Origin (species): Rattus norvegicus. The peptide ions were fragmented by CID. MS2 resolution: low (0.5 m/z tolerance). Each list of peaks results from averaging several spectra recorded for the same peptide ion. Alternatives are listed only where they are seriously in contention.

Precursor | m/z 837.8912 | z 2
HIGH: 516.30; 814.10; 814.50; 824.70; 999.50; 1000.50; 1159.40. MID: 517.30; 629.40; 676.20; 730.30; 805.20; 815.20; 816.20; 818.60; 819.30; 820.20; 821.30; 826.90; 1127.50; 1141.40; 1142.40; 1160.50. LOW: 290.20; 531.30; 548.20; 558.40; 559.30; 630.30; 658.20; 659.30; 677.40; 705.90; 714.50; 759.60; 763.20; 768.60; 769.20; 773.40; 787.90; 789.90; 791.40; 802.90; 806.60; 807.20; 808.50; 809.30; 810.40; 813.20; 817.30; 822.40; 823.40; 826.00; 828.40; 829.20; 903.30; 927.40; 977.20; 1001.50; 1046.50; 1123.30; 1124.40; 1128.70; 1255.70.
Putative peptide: SC[+57.0215]TAQQPATTLPEDR (confident)
Modifications: carbamidomethylation on C2
Formula: C67H111N21O27S
Calculated mass: 1673.7679 Da
Matched intensity: 47%
Bonds covered: 9 of 14
Source protein: Protein piccolo (Pclo, Q9JKS6)
Taxon: Rattus norvegicus
Explained peaks:
ion	m/z
y2	290.20
y4	516.30
y4 isotope	517.30
b5	548.20
y5	629.40
y5 isotope	630.30
b6-H2O	658.20
b6	676.20
y13^2+	714.50
y6	730.30
b7	773.40
b9-H2O	927.40
y9	999.50
y9 isotope	1000.50
b10	1046.50
y10	1127.50
y10 isotope	1128.70
b11-H2O	1141.40
b11-H2O isotope	1142.40
b11	1159.40
b11 isotope	1160.50
y11	1255.70